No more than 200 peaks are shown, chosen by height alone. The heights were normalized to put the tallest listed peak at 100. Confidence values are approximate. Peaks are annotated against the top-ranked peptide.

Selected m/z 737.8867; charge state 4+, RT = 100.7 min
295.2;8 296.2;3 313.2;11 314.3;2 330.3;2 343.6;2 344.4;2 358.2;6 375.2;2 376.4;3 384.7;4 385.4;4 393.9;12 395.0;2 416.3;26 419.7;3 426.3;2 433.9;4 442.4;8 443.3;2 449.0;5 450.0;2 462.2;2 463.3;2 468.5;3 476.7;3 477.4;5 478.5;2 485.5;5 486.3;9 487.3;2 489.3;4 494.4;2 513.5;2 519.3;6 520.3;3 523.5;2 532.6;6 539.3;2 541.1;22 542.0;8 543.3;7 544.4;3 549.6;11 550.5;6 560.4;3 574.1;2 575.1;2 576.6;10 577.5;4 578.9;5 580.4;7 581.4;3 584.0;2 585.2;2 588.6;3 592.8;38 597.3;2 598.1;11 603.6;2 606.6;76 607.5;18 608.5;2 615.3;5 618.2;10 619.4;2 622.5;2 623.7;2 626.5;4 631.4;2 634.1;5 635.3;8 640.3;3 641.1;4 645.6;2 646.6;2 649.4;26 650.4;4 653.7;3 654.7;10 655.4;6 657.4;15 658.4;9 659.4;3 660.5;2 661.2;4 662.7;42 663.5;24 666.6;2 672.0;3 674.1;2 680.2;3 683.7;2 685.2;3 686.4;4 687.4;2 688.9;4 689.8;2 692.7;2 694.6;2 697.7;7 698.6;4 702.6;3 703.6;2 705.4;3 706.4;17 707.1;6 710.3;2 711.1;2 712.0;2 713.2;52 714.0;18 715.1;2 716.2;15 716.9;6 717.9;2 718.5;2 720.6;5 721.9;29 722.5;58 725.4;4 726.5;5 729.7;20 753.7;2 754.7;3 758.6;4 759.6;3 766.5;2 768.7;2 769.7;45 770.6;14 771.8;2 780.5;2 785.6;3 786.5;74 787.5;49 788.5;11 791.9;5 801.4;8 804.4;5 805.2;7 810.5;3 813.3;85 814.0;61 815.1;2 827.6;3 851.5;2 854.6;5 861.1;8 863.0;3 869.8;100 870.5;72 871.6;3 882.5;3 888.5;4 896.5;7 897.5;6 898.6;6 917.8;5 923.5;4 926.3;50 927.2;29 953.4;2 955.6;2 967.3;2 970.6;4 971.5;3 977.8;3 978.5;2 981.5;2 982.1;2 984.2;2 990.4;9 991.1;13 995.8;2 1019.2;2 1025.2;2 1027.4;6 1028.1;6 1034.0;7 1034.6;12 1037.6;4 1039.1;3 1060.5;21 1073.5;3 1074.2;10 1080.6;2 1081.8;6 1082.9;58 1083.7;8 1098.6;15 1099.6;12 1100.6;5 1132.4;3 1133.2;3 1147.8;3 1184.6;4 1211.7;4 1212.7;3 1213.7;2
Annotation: 686.4 [y5] | 896.5 [y7] | 576.6 [y9²⁺] | 713.2 [y12²⁺] | 769.7 [y13²⁺] | 869.8 [y15²⁺] | 926.3 [y16²⁺] | 990.4 [y17²⁺] | 721.9 [y19³⁺] | 358.2 [b1] | 486.3 [b2] | 543.3 [b3] | 657.4 [b4] | 786.5 [b5] | 393.9 [b5²⁺] | 970.6 [b7] | 1098.6 [b8] | 1211.7 [b9] | 813.3 [y14²⁺ or b13²⁺] | 487.3 [b2 iso1] | 544.4 [b3 iso1] | 1099.6 [b8 iso1] | 1212.7 [b9 iso1]
Matches:
* [TMT6plex]-QQGNEPSQILSLTGDRVPLHC[Carbamidomethyl]VDR - 99%
Molecular formula: C121[13C]4H207N38[15N]O41S
Calculated monoisotopic mass: 2947.5137 Da
Explained intensity: 30%
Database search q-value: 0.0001
Organism: Homo sapiens
Precursor neutral mass: 2947.518 Da
Stretches of unproven order: P6-S7, L10-S11, T13-D15, R16-V17, P18-L19, H20-R24

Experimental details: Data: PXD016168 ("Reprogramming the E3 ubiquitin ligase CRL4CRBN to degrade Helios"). In terms of species, the sample is from Homo sapiens. Sample conditions: run type: fraction series; strain: Jurkat; material: cells; health: T-cell acute lymphoblastic leukemia cell line; time: 4 hours; tmt channels: vehicle (DMSO) x3, ALV1 1 µM, ALV2 1 µM; fraction: 10. Proteins were proteolysed with trypsin. Measured on Orbitrap Fusion Lumos (CID). Expect fragment mass errors of up to 0.5 m/z.